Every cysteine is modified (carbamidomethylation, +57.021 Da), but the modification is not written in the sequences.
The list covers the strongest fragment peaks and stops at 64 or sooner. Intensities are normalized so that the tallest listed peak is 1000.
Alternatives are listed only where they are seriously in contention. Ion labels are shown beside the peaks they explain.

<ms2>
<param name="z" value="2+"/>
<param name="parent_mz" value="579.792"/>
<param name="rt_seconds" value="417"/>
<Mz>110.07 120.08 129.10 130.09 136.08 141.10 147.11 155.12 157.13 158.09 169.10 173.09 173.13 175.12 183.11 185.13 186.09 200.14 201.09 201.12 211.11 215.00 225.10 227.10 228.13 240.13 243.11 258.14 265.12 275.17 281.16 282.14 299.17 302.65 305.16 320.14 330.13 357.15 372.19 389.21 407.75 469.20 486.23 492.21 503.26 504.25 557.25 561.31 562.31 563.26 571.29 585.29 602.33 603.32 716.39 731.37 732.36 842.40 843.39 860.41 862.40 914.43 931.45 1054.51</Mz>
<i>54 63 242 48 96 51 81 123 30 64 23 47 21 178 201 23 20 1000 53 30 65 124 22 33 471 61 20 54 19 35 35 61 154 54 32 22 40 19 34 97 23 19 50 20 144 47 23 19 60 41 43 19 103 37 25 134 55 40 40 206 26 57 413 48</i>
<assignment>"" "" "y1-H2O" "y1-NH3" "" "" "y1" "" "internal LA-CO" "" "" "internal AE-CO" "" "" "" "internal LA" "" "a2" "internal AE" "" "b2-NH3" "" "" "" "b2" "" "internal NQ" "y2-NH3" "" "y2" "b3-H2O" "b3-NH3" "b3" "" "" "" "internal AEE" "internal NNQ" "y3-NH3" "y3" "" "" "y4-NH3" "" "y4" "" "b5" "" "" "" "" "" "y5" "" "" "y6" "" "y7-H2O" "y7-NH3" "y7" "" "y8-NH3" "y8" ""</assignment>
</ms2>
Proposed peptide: NLAEEVNNQK
Confidence: 0.99
Theoretical neutral mass: 1157.5677 Da; From protein: Cell division cycle 5-like protein (LOC100830760, I1IIB3); Organism: Brachypodium distachyon; Order not shown by the fragments: N1-L2

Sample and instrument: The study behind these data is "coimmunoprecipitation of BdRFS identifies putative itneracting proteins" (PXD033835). The analysed material came from Brachypodium distachyon. Sample conditions: material: leaf; health: healthy; extract: co-immunoprecipitation eluate, in-gel trypsin digest. Digestion of the proteins employed trypsin. Precursors were fragmented using HCD; instrument: Q Exactive HF.